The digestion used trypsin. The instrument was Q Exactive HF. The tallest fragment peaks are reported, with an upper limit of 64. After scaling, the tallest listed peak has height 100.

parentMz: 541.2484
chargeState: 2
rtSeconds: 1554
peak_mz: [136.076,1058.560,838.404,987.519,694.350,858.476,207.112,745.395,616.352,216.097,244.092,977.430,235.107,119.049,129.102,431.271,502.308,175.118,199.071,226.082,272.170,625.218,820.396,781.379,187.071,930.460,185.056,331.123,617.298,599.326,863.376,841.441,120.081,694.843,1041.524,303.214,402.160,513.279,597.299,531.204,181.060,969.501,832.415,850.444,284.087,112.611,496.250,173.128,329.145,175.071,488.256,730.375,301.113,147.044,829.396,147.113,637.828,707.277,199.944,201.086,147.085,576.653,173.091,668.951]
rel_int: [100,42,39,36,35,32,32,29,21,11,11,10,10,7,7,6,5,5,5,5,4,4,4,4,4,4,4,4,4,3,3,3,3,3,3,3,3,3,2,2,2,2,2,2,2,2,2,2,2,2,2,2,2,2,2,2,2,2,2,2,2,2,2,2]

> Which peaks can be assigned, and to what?
- 120.081: imm F
- 175.118: y1
- 216.097: a2
- 226.082: b2-H2O
- 244.092: b2
- 284.087: b3-NH3
- 301.113: b3
- 496.250: y4
- 597.299: y5
- 694.350: y6
- 781.379: y7
- 820.396: y8-H2O
- 838.404: y8

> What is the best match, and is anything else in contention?
NEGSPTSFSR (very high, 99%)

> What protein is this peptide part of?
LTD domain-containing protein (A0A5K4FFR4), residues 16 to 25.

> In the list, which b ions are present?
b2 and b3.

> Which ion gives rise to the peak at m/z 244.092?
m/z 244.092 is due to b2, that is, the first 2 residues (NE), charge 1+.